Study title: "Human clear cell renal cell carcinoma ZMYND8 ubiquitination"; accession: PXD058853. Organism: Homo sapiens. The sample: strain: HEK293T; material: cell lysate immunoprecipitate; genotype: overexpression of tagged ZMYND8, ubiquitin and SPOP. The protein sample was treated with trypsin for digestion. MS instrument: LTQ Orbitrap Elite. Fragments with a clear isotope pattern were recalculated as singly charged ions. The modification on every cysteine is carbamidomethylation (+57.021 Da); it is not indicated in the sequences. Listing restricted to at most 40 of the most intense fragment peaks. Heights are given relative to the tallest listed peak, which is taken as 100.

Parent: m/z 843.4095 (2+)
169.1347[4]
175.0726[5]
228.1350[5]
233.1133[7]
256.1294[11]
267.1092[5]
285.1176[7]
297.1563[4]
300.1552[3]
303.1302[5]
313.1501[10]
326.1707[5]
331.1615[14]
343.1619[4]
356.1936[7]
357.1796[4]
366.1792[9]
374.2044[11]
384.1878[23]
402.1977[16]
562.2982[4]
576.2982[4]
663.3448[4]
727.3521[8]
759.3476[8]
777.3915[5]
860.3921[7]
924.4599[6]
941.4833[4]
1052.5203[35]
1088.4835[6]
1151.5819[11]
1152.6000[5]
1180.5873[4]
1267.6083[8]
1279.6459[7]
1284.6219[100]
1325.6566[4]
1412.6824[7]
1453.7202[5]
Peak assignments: 175.07 (b2); 228.14 (internal-QV); 233.11 (y2); 256.13 (b3-H2O); 313.15 (b4-H2O); 326.17 (internal-PVE); 331.16 (b4); 343.16 (y3-H2O); 374.20 (a5); 384.19 (b5-H2O); 402.20 (b5); 663.34 (internal-PVEVTH); 727.35 (b8); 759.35 (y6); 860.39 (y7); 1088.48 (y9); 1267.61 (y11-NH3); 1284.62 (y11); 1325.66 (b13); 1412.68 (y13); 1453.72 (b14)
Likeliest peptide: SSVGAPVEVTHNFQVD
How sure: very strong
Theoretical neutral mass: 1684.8057 Da | Mass error: -0.7 ppm | Explained intensity: 67% | Bond coverage: 10 of 15 | Protein: Regulator of nonsense transcripts 1 (UPF1, Q92900) | Order taken from the database: P6-V7, H11-F13, V15-D16